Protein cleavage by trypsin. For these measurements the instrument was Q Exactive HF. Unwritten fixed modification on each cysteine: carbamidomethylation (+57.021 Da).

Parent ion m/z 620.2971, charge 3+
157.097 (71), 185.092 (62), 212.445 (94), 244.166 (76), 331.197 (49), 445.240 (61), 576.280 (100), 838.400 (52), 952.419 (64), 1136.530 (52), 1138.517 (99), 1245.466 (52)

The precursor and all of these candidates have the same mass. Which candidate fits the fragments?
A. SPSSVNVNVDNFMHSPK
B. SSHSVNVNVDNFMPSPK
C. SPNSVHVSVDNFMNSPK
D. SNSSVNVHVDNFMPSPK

C. Matched b and y ions by option: 3 for A, 2 for B, 8 for C and 2 for D.

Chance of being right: 99%
Marked peaks:
* 576.280 = y5
* 1138.517 = y10
* 244.166 = y2
* 157.097 = a2
* 952.419 = y8
* 185.092 = b2
* 445.240 = y4
* 1136.530 = b11
* 331.197 = y3